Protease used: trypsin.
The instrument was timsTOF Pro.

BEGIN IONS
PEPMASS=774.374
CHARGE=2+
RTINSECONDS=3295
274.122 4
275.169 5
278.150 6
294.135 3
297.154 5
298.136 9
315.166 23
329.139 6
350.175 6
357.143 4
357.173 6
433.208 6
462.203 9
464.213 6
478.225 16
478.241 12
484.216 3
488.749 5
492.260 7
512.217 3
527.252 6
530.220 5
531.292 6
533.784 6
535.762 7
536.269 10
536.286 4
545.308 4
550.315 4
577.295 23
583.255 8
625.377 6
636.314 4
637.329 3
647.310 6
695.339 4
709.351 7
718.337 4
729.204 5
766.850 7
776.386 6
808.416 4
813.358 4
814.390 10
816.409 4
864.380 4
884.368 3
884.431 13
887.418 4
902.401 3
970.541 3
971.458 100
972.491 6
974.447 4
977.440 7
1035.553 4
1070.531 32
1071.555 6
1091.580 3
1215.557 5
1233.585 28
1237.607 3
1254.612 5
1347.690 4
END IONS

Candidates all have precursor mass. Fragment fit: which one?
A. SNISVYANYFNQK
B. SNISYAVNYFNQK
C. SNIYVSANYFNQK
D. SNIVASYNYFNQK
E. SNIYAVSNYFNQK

C, which is SNIYVSANYFNQK. Counting the matched b and y ions gives 5 for A, 5 for B, 10 for C, 4 for D and 7 for E.

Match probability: 99%
Labelled peaks:
m/z 275.169: y2+
m/z 536.286: y4+
m/z 884.431: y7+
m/z 971.458: y8+
m/z 1070.531: y9+
m/z 535.762: y9++
m/z 1233.585: y10+
m/z 315.166: b3+
m/z 478.225: b4+
m/z 577.295: b5+
m/z 527.252: y9-NH3++
m/z 1215.557: y10-H2O+
m/z 297.154: b3-H2O+
m/z 298.136: b3-NH3+
m/z 647.310: b6-NH3+
m/z 718.337: b7-NH3+